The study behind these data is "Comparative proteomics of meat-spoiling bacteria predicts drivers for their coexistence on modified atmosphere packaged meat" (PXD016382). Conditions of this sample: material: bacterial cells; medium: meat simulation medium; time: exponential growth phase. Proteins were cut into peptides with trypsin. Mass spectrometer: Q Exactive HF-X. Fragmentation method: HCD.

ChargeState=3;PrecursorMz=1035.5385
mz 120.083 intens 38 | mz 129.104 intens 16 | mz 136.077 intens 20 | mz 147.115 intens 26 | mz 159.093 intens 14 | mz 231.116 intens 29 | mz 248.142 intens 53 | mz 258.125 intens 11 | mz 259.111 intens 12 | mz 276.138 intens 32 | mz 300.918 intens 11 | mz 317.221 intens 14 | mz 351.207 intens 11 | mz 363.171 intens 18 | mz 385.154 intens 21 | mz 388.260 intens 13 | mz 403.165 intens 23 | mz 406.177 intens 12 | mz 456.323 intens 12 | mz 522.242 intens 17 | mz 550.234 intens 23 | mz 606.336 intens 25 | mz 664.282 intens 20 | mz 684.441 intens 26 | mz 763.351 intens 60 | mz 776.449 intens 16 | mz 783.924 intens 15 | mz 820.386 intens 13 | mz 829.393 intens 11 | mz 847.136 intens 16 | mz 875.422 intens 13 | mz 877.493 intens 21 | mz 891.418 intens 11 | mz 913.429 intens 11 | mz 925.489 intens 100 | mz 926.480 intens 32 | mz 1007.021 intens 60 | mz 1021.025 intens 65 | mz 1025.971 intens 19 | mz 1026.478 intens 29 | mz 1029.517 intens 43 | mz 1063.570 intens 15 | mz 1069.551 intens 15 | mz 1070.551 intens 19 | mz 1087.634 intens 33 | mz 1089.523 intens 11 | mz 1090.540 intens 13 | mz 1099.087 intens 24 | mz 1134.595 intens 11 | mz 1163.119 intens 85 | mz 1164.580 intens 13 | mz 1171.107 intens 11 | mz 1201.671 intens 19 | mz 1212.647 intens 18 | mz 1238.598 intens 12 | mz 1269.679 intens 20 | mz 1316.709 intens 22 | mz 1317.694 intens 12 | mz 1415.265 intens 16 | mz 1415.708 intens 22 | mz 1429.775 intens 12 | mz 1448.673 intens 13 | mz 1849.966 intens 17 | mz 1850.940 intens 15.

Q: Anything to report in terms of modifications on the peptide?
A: None to report.

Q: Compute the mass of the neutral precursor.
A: It comes to 3103.594 Da, via (m/z − 1.00728) × 3.

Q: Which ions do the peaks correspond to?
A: 120.083 [imm F]; 129.104 [y1-H2O]; 136.077 [imm Y]; 147.115 [y1]; 248.142 [a2]; 258.125 [b2-H2O]; 259.111 [b2-NH3]; 276.138 [b2]; 317.221 [y3]; 351.207 [y7-H2O++]; 363.171 [b3]; 388.260 [y4]; 403.165 [b4-NH3]; 406.177 [internal-SGFN]; 550.234 [b5-NH3]; 606.336 [y6]; 664.282 [b6-NH3]; 763.351 [b7-NH3]; 776.449 [y8]; 783.924 [y15++]; 820.386 [b8-NH3]; 829.393 [b16-H2O++]; 877.493 [y9]; 891.418 [b9-NH3]; 925.489 [y18++]; 1007.021 [y19++]; 1029.517 [precursor-H2O+++]; 1063.570 [y20++]; 1087.634 [y11]; 1099.087 [y21++]; 1134.595 [y22++]; 1163.119 [y23++]; 1201.671 [y12]; 1212.647 [y24++]; 1238.598 [b12-NH3]; 1269.679 [y25++]; 1316.709 [y13]; 1429.775 [y14]; 1849.966 [y18]

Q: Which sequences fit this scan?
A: QFSGFNVGAAIYPEGHIDNPITGISMAGIK
Estimated probability: 0.99